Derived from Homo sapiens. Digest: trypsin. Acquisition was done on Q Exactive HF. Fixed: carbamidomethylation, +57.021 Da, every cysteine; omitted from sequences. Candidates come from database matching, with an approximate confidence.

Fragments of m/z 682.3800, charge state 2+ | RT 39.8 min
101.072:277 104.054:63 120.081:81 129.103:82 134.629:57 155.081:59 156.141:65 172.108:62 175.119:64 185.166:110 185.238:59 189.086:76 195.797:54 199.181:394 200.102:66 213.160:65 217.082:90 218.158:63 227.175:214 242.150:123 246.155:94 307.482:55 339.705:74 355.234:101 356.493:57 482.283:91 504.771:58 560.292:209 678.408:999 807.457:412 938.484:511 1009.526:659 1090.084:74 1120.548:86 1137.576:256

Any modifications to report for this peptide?
No reportable modification.

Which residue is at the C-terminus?
That is arginine (R).

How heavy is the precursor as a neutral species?
Taking the proton mass 1.00728 off the m/z and then multiplying by 2 gives 1362.745 Da.

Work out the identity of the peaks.
| m/z | ion |
|---|---|
| 175.119 | y1 +R |
| 246.155 | y2 +A |
| 482.283 | y4 +HV |
| 678.408 | y6 +PV |
| 339.705 | y6²⁺ |
| 807.457 | y7 +E |
| 938.484 | y8 +M |
| 1009.526 | y9 +A |
| 1137.576 | y10 +Q |
| 227.175 | b2 +LL |
| 355.234 | b3 +Q |
| 1120.548 | y10-NH3 |
| 560.292 | y10-H2O²⁺ |
| 199.181 | a2 |
| 172.108 | QA-CO internal |
| 200.102 | QA internal |
| 242.150 | LQ internal |
| 101.072 | immonium Q |
| 104.054 | immonium M |

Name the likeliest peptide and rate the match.
LLQAMEPVHVAR, probability 99%